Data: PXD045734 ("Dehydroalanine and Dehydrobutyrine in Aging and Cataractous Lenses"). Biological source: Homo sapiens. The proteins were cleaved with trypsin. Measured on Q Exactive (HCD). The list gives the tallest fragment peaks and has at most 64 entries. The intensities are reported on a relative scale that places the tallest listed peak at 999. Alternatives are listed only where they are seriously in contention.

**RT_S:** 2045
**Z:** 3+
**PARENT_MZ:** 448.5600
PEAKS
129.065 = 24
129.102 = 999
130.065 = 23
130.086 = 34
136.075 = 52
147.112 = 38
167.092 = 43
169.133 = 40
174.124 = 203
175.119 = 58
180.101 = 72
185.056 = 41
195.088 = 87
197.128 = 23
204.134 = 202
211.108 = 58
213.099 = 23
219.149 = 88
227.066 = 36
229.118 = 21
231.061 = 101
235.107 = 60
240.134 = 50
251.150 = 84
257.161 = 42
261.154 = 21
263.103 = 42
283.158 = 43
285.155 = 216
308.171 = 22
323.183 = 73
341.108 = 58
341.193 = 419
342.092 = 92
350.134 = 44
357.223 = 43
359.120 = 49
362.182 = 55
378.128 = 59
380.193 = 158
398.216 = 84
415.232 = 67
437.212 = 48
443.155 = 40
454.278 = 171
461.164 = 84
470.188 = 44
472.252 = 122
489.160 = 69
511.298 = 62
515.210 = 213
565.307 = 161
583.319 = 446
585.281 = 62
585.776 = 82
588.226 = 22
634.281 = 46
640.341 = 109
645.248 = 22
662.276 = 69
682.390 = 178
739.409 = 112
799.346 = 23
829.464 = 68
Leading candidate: (cam)-VQDDFVEIHGK
Confidence: more likely than not
Assignments: a1 = 129.10, y1-NH3 = 130.09, y1 = 147.11, internal HG-CO = 167.09, internal HG = 195.09, y2 = 204.13, internal VE-H2O = 211.11, internal VE = 229.12, internal DD = 231.06, internal DF-CO = 235.11, internal IH = 251.15, a2 = 257.16, internal DF = 263.10, y5-H2O++ = 283.16, b2 = 285.16, internal IHG = 308.17, y3-H2O = 323.18, y3 = 341.19, internal QDD = 359.12, internal EIH-H2O = 362.18, internal DDF = 378.13, internal EIH = 380.19, y7++ = 415.23, internal EIHG = 437.21, y4 = 454.28, b4 = 515.21, y5-H2O = 565.31, y5 = 583.32, y10-H2O++ = 585.28, y10-NH3++ = 585.78, a5 = 634.28, b5-NH3 = 645.25, b5 = 662.28, y6 = 682.39